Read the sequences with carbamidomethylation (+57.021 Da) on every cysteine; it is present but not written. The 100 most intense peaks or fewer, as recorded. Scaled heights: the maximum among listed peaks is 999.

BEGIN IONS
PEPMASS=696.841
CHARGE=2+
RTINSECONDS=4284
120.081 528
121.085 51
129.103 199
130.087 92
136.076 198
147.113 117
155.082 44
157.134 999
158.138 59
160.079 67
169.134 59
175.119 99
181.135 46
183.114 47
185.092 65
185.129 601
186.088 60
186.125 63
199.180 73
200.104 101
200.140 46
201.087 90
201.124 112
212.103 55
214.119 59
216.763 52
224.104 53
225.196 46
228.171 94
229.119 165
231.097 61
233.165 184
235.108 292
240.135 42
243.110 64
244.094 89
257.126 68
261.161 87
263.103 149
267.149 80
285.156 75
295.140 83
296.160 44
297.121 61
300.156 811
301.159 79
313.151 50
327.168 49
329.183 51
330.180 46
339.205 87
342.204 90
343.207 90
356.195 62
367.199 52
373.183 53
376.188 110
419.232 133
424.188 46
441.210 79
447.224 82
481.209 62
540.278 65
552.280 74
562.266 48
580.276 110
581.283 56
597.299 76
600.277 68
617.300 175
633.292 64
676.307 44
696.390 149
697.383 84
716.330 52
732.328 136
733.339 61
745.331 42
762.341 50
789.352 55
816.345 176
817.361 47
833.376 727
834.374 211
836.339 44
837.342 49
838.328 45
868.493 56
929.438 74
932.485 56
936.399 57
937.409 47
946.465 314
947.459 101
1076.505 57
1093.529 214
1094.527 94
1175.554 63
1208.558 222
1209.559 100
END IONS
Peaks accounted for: 617.30 y5 | 732.33 y6 +D | 833.38 y7 +T | 946.47 y8 +I | 1093.53 y9 +F | 1208.56 y10 +D | 185.13 b2 +AL | 300.16 b3 +D | 447.22 b4 +F | 932.49 b8 | 200.10 y2-H2O | 201.09 y2-NH3 | 600.28 y5-NH3 | 816.35 y7-NH3 | 929.44 y8-NH3 | 1076.51 y9-NH3 | 157.13 a2 | 419.23 a4 | 201.12 int LD-CO | 229.12 int LD | 233.17 int FI-CO | 235.11 int DF-CO | 243.11 int NQ | 244.09 int EN | 261.16 int FI | 263.10 int DF | 373.18 int TDR | 376.19 int LDF | 120.08 F immonium | 121.09 F immonium 13C | 158.14 a2 13C | 301.16 b3 13C | 834.37 y7 13C | 947.46 y8 13C | 1094.53 y9 13C | 1209.56 y10 13C
Suggested sequence: ALDFITDRENQA
Reliability: 99%
Modified residues: none; Calculated mass: 1391.6681 Da; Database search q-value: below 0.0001; Protein's organism: Proteus mirabilis; Order not fixed by the main ion series: A1-L2, E9-A12

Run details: The study's record names Candida albicans and Proteus mirabilis HI4320. Recorded for this sample: strain: HI4320; medium: KBM cell culture medium; treatment: none (unconditioned medium); time: 5 h. Cleavage enzyme: trypsin. Mass spectrometer: Q Exactive HF.